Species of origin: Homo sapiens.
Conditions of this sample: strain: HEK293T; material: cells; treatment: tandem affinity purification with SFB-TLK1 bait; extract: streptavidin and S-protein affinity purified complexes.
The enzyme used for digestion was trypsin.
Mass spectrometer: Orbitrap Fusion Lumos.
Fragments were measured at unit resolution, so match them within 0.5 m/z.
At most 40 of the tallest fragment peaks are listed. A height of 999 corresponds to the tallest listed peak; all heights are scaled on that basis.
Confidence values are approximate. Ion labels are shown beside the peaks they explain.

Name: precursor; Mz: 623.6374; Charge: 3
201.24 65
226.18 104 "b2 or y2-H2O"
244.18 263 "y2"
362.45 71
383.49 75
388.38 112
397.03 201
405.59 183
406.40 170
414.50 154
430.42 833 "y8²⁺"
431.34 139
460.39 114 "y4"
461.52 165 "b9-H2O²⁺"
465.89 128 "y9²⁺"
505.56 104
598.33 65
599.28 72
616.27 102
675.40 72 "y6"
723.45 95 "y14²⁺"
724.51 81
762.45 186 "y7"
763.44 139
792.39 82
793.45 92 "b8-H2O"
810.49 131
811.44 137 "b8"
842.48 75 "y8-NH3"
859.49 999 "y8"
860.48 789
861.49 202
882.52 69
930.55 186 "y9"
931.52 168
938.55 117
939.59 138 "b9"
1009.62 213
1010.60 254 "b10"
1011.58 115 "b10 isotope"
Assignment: KPPTANN[+0.9840]SQAPSTNSEPK
Conf.: less likely
Not ruled out: KPPTANNSQ[+0.9840]APSTNSEPK (less likely); KPPTAN[+0.9840]NSQAPSTNSEPK (less likely); KPPTANNSQAPSTN[+0.9840]SEPK (less likely)
From protein: Serine/threonine-protein kinase tousled-like 1 (TLK1, Q9UKI8); Location: 350-367; Taxon: Homo sapiens; Neutral mass: 1867.890 Da